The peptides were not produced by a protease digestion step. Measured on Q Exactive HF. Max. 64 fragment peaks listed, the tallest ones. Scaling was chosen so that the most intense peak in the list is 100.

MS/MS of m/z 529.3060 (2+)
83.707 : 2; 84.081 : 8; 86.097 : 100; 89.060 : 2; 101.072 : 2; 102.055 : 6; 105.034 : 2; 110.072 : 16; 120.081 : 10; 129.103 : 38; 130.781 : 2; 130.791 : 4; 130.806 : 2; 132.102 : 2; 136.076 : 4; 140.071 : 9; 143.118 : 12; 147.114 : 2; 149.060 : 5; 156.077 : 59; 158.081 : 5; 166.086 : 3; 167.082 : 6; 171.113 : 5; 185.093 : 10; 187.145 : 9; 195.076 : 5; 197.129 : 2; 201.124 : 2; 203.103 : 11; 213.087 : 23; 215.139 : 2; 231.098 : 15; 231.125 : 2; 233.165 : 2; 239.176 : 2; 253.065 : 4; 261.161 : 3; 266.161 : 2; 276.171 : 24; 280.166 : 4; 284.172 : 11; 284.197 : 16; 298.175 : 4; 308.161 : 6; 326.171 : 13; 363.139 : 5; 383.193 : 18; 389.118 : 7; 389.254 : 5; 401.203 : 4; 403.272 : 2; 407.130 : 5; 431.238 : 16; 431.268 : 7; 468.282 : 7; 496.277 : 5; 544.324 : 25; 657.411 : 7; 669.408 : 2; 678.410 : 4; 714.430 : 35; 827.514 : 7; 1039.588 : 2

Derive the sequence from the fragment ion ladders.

The precursor's neutral mass is 1056.597 Da, given m/z 529.3060 and charge 2+.

With water plus a proton (19.018) as the starting point, the y ladder from the C-terminus reads:
y1 156.077: +137.059 = H
y2 284.172: +128.095 = K
y3 431.238: +147.066 = F
y4 544.324: +113.086 = L/I
y5 657.411: +113.087 = L/I
y6 714.430: +57.019 = G
y7 827.514: +113.084 = L/I
From the last y ion to the whole peptide (MH+): 230.09 = a gap that fits E + T, or M + V (order open)

From the N-terminus, the b series, with one proton (1.007) as its origin:
b2 231.098: +230.091 = a gap that fits E + T, or M + V (order open)
b4 401.203: +170.105 = a gap that fits A + V, or G + L/I (order open)

Reading, N- to C-terminus: (230.091 Da)LGLLFKH (unresolved stretches are given as masses). Read L as L or I.

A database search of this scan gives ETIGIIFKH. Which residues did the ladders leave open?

Gap 230.091 -> ET (230.090)
Whole peptide: calculated 1056.597 Da, measured 1056.597.

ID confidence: 0.99
Fragment matches: y1 +H = 156.077, y2 +K = 284.172, y3 +F = 431.238, y4 +I = 544.324, y5 +I = 657.411, y6 +G = 714.430, y7 +I = 827.514, b2 +ET = 231.098, b4 +IG = 401.203, y2-H2O = 266.161, b2-H2O = 213.087, b3-H2O = 326.171, b4-H2O = 383.193, b5-H2O = 496.277, a1 = 102.055, a2 = 203.103, IG-CO internal = 143.118, IG internal = 171.113, TI-CO internal = 187.145, TI-H2O internal = 197.129, TI internal = 215.139, IF-CO internal = 233.165, IF internal = 261.161, FK internal = 276.171, IGI internal = 284.197, IFK internal = 389.254, GIIF internal = 431.268, imm. K-NH3 = 84.081, imm. L/I = 86.097, imm. H = 110.072, imm. F = 120.081